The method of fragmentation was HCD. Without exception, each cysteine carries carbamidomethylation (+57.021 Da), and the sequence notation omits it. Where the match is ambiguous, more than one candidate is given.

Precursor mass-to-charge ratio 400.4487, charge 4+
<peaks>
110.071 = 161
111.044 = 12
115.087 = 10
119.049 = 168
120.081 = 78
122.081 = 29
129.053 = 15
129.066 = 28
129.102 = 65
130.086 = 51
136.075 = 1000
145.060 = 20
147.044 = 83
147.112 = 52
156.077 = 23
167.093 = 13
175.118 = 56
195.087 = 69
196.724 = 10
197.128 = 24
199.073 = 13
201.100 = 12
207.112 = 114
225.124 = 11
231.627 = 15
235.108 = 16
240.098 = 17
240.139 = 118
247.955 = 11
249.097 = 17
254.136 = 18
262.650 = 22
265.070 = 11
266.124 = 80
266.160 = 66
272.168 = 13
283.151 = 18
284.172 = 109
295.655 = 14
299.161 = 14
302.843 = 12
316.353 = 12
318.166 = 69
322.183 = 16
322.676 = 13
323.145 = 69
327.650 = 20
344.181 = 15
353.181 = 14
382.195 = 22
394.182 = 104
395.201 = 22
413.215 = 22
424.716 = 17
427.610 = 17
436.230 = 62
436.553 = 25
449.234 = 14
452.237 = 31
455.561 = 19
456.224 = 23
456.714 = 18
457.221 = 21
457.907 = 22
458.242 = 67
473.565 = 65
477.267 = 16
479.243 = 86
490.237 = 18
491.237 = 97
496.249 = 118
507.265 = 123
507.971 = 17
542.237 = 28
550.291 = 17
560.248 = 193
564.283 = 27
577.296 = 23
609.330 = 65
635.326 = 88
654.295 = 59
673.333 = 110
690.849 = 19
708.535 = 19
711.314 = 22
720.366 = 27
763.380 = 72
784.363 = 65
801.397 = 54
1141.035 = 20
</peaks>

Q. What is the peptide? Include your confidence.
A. YAGHQLQQIM[Oxidation]EHK
Chance of being right: 99%

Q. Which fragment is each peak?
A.
147.112  y1
284.172  y2
413.215  y3
207.112  y3²⁺
560.248  y4
673.333  y5
801.397  y6
436.553  y10³⁺
455.561  y11³⁺
479.243  y12³⁺
235.108  b2
129.102  y1-H2O
130.086  y1-NH3
266.160  y2-H2O
395.201  y3-H2O
496.249  y4-CH4SO
542.237  y4-H2O
784.363  y6-NH3
456.224  y7-H2O²⁺
456.714  y7-NH3²⁺
577.296  y9-NH3²⁺
129.066  AG internal
167.093  GH-CO internal
195.087  GH internal
266.124  HQ internal
323.145  GHQ internal
394.182  AGHQ internal
436.230  GHQL internal
507.265  HQLQ internal
110.071  immonium H
136.075  immonium Y

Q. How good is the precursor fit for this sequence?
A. The calculated m/z equals 400.4491; accordingly, the error equals -0.9 ppm.